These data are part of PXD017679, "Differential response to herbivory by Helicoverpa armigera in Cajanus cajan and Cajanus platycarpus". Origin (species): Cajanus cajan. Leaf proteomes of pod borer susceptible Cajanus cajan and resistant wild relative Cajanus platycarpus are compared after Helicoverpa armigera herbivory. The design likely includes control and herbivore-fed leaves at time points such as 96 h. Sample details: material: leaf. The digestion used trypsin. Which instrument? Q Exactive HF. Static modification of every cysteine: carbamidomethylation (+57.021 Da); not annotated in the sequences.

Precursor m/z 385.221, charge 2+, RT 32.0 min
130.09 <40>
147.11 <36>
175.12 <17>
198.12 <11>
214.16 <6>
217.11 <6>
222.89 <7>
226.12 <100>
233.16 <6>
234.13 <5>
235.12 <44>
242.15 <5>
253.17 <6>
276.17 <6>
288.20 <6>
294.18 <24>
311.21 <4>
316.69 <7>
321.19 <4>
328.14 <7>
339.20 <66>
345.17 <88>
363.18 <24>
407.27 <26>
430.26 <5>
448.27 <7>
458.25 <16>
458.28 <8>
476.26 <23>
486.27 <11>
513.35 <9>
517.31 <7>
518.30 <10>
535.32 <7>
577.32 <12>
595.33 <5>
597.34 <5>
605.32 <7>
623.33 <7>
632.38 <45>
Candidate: HAGPLFK
ID confidence: strong, 90%
Other possibilities: none close
Modifications: none | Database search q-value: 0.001 | Residues the ladder does not order: A2-P4
Assignments:
| m/z | ion |
|---|---|
| 130.09 | y1-17 |
| 147.11 | y1 |
| 226.12 | internal-AGP |
| 276.17 | y2-18 |
| 294.18 | y2 |
| 316.69 | y6(2+) |
| 339.20 | internal-AGPL |
| 345.17 | b4-18 |
| 363.18 | b4 |
| 407.27 | y3 |
| 448.27 | a5 |
| 458.25 | b5-18 |
| 476.26 | b5 |
| 595.33 | a6 |
| 605.32 | b6-18 |
| 623.33 | b6 |
| 632.38 | y6 |